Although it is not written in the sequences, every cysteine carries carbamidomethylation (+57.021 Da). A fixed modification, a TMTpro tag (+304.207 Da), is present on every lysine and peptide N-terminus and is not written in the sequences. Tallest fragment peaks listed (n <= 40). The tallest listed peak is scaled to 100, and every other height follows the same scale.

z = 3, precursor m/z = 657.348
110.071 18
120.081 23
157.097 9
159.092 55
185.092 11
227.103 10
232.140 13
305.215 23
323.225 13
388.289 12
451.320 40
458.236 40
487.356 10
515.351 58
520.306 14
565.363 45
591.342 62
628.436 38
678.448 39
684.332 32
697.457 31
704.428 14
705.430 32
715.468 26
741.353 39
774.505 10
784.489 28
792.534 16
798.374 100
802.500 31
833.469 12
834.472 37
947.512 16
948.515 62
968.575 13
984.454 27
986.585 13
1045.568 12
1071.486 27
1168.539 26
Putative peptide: PLLSSPSWGGPEPEGR
Reliability: confident, 99%
Mods: only the fixed ones
Molecular formula: C82[13C]7H137N21[15N]2O27
Share of listed intensity explained: 59%
Bond coverage: 11 of 15
Neutral mass: 1969.022 Da
Stretches of unproven order: P1-L2, P11-E12, P13-E14, G15-R16
What each peak is: 157.097 is int(SP-CO) | 159.092 is W immonium | 185.092 is int(SP) | 227.103 is int(PE) | 232.140 is y2 | 305.215 is cleaved tag | 458.236 is y4 | 487.356 is a2 | 515.351 is b2 | 628.436 is b3 | 684.332 is y6 | 697.457 is b4-H2O | 715.468 is b4 | 741.353 is y7 | 774.505 is a5 | 784.489 is b5-H2O | 798.374 is y8 | 802.500 is b5 | 968.575 is b7-H2O | 984.454 is y9 | 986.585 is b7 | 1071.486 is y10 | 1168.539 is y11

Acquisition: The sample under study is from Rattus norvegicus. The sample: material: hippocampus; time: aged (70 weeks old at start); tmt mix: ethanol gavage and water gavage rats; fraction: 8. The protein sample was treated with trypsin for digestion. Note that the instrument was Q Exactive HF.